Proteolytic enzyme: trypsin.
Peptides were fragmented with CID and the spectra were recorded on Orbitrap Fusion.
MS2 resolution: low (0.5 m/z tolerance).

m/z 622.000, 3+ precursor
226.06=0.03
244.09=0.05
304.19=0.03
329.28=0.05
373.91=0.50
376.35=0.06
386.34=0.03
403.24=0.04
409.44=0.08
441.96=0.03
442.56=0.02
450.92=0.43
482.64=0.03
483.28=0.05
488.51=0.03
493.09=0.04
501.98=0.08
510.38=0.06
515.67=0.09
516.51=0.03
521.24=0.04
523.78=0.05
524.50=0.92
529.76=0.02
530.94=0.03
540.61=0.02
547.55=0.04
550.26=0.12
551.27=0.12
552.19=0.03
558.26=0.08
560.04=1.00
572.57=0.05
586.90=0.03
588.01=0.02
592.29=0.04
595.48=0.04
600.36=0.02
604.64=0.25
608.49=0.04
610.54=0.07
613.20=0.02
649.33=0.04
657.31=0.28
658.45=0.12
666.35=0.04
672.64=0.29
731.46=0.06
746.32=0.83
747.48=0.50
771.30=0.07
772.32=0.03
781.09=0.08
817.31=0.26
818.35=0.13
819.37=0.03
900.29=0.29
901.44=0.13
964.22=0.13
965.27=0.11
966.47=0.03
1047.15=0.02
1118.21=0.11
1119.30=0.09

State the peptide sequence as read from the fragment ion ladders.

At charge 3+, a precursor m/z of 622.000 gives a neutral mass of 1862.978 Da.

From a start of water plus a proton (19.018), the y ions read from the C-terminal end:
y2 304.19: +285.17 = a gap consistent with E + R, or V + W
y3 403.24: +99.05 = V
y4 550.26: +147.02 = F
y5 649.33: +99.07 = V
y6 746.32: +96.99 = P
y7 817.31: +70.99 = A
y8 964.22: +146.91 = F
What is left from the last y ion to MH+: 899.77 = unidentified residues

b series, N-terminal residue first, counted from a proton (1.007):
b ion 558.26: +557.25 = unidentified residues
b ion 657.31: +99.05 = V
b ion 771.30: +113.99 = N
b ion 900.29: +128.99 = E
b ion 1118.21: +217.92 = a gap consistent with A + F, or A + M(+15.99), or M + S

Sequence with mass gaps: <gap 557.25>VNEFAPVFV<gap 285.17>.

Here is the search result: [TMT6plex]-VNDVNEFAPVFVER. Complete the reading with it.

557.25: [TMT6plex]-VND, 557.301 by calculation
285.17: ER, 285.144 by calculation
Calculated mass 1862.973 Da; observed 1862.978 Da.

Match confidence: 99%
Peak annotations: {"y2": 304.19, "y6²⁺": 373.91, "y3": 403.24, "y7²⁺": 409.44, "b6²⁺": 450.92, "y8²⁺": 482.64, "b7-H2O²⁺ or b7-NH3²⁺": 515.67, "b7²⁺": 524.50, "y4": 550.26, "b3": 558.26, "b8²⁺": 560.04, "y10²⁺": 604.64, "y5": 649.33, "b4": 657.31, "b4 isotope": 658.45, "b11²⁺": 731.46, "y6": 746.32, "y6 isotope": 747.48, "b5": 771.30, "b5 isotope": 772.32, "b12²⁺": 781.09, "y7": 817.31, "y7 isotope": 818.35, "b6": 900.29, "b6 isotope": 901.44, "y8": 964.22, "b8": 1118.21}